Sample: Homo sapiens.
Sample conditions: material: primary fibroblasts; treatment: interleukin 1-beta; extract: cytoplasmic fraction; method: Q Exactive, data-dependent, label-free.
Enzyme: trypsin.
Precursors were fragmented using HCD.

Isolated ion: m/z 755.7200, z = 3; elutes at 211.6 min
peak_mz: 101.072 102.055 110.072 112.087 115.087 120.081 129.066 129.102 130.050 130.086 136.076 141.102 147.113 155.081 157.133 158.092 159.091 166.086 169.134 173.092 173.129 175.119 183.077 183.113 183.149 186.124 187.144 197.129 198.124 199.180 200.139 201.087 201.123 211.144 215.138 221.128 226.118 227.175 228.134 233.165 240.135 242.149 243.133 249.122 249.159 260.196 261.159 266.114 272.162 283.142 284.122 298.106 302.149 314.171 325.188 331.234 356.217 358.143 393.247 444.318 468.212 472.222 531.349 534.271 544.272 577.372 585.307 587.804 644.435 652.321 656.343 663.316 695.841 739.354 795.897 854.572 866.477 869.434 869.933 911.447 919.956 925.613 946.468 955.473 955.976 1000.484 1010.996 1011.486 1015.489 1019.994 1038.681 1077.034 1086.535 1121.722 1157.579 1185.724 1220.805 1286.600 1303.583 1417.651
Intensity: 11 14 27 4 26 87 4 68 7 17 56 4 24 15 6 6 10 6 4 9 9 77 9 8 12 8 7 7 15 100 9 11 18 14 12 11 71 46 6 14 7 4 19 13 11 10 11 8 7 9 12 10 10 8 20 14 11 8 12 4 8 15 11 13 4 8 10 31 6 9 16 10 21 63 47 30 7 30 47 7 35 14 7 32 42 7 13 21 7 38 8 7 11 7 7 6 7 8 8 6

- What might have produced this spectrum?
  #1 LLEATFLSSEAANVRELMDR - 0.99

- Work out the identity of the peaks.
  175.12 is y1 | 534.27 is y4 | 663.32 is y5 | 587.80 is y10^2 | 652.32 is y11^2 | 695.84 is y12^2 | 739.35 is y13^2 | 795.90 is y14^2 | 869.43 is y15^2 | 919.96 is y16^2 | 955.47 is y17^2 | 1019.99 is y18^2 | 227.18 is b2 | 356.22 is b3 | 158.09 is y1-17 | 1015.49 is y8-17 | 1086.54 is y9-17 | 1157.58 is y10-17 | 911.45 is y16-17^2 | 946.47 is y17-18^2 | 1011.00 is y18-18^2 | 1011.49 is y18-17^2 | 199.18 is a2 | 155.08 is int AT-18 | 173.09 is int AT | 173.13 is int LS-28 | 183.08 is int EA-18 | 183.11 is int LS-18 | 201.09 is int EA | 201.12 is int LS | 215.14 is int LE-28 | 221.13 is int TF-28 | 233.17 is int FL-28 | 243.13 is int LE | 249.12 is int TF | 261.16 is int FL | 314.17 is int LEA | 102.06 is imm. E | 112.09 is imm. R-17 | 120.08 is imm. F | 869.93 is y15^2 iso1 | 955.98 is y17^2 iso1